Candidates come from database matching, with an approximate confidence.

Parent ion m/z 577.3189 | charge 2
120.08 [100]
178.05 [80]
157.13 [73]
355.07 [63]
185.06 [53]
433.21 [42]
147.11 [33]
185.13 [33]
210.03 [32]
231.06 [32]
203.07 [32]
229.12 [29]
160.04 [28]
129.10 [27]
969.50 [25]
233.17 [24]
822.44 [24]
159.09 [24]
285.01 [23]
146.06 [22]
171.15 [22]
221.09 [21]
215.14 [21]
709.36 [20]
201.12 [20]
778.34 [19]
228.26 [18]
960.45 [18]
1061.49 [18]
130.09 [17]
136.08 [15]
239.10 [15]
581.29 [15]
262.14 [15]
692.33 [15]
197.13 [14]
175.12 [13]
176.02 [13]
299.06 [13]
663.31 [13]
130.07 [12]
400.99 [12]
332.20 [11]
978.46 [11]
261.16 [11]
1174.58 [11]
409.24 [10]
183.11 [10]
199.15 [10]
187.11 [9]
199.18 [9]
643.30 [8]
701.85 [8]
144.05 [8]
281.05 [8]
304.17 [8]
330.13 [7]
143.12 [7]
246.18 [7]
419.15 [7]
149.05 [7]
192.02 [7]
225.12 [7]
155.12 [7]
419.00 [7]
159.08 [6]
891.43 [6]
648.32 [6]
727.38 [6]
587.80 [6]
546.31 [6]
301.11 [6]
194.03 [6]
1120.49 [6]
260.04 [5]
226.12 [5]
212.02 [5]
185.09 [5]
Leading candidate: AIFLQGDYVK
How sure: 99%
Also possible: none in contention
Formula: C55H84N12O15 | Precursor mass error: +4.6 ppm | Bonds covered: 7 of 9 | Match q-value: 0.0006 | Measured neutral mass: 1152.623 Da
Peak labels: 120.08 Imm-F; 129.10 y1-H2O; 130.09 y1-NH3; 136.08 Imm-Y; 147.11 y1; 157.13 a2; 185.13 b2; 246.18 y2; 301.11 int(QGD); 332.20 b3; 409.24 y3; 581.29 y5; 692.33 y6-NH3; 709.36 y6; 727.38 b7-H2O; 822.44 y7; 891.43 b8-NH3; 969.50 y8

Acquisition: The sample material stems from Temnothorax nylanderi. For digestion, trypsin was used. The measurements used Q Exactive HF as the mass spectrometer and HCD for fragmentation.